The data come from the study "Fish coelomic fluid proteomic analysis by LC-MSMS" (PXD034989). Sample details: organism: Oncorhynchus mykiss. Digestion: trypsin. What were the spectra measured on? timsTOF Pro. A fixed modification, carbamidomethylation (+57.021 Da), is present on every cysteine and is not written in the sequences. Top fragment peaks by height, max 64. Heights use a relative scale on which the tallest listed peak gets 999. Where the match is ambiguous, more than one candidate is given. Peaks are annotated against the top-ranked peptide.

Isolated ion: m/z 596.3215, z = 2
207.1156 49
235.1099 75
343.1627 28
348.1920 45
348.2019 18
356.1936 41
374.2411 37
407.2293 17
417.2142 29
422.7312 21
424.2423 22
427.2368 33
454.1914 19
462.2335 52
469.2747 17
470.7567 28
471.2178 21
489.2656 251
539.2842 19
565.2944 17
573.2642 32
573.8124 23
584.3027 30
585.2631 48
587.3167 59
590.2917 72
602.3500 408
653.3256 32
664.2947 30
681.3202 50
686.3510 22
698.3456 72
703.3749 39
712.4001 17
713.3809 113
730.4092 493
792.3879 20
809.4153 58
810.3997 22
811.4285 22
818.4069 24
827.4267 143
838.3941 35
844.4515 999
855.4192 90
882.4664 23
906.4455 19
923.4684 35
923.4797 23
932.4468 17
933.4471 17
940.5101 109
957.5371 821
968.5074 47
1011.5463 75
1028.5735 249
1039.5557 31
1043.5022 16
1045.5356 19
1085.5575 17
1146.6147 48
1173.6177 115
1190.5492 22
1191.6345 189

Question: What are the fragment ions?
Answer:
ion	m/z
a(2)+	207.1156
b(2)+	235.1099
IDN internal	343.1627
b(3)+	348.1920
LNQ internal	356.1936
y(3)+	374.2411
y(7)++	422.7312
b(4)+	462.2335
LNQI internal	469.2747
y(8)-NH3++	470.7567
NQID internal	471.2178
y(4)+	489.2656
b(5)-NH3+	573.2642
parent-H2O++	587.3167
b(5)+	590.2917
y(5)+	602.3500
b(6)-NH3+	686.3510
b(6)+	703.3749
y(6)-H2O+	712.4001
y(6)-NH3+	713.3809
y(6)+	730.4092
b(7)+	818.4069
y(7)-NH3+	827.4267
y(7)+	844.4515
b(8)+	932.4468
b(8)+ isotope	933.4471
y(8)-NH3+	940.5101
y(8)+	957.5371
y(9)-NH3+	1011.5463
y(9)+	1028.5735
b(9)+	1045.5356
parent+	1191.6345

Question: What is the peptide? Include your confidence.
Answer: YALNQIDNIK
How sure: 99%
Lower-ranked matches: none in contention

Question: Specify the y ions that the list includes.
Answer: y3, y4, y5, y6, y7, y8 and y9.